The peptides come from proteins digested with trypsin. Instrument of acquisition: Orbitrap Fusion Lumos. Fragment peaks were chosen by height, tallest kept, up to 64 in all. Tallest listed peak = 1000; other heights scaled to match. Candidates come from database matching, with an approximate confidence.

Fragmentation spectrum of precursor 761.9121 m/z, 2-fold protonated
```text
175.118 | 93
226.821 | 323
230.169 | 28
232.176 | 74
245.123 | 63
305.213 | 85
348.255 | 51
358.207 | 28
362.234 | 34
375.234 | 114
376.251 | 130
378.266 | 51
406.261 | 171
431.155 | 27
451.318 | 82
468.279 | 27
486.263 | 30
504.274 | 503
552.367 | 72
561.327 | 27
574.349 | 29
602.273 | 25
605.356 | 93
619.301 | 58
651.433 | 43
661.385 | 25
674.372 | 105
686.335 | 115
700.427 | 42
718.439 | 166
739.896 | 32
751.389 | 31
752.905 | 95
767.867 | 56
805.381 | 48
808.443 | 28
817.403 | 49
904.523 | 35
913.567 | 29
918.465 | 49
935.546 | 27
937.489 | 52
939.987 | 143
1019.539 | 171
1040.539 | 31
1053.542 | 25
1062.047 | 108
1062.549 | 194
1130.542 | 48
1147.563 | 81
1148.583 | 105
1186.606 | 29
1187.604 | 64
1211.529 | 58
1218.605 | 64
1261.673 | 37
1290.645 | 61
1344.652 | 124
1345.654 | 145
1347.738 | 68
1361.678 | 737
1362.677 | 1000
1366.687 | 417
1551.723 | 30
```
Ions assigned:
* 175.118 = y(1)
* 245.123 = y(2)-NH3
* 305.213 = whole tag
* 348.255 = a(1)
* 358.207 = y(3)-NH3
* 375.234 = y(3)
* 376.251 = b(1)
* 431.155 = internal WDE
* 486.263 = y(4)-H2O
* 504.274 = y(4)
* 602.273 = y(5)-NH3
* 605.356 = b(3)
* 619.301 = y(5)
* 700.427 = b(4)-H2O
* 718.439 = b(4)
* 752.905 = parent-H2O(2+)
* 805.381 = y(6)
* 904.523 = b(5)
* 918.465 = y(7)
* 1019.539 = b(6)
* 1130.542 = y(9)-NH3
* 1147.563 = y(9)
* 1148.583 = b(7)
* 1261.673 = b(8)
Sequence: (tmtpro)-AQTLWDELSR, probability 0.99
Modifications: a TMTpro tag on the N-terminus; Molecular formula: C61[13C]7H108N16[15N]2O21; Mass error: -1.0 ppm; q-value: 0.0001; Residues the ladder does not order: Q2-T3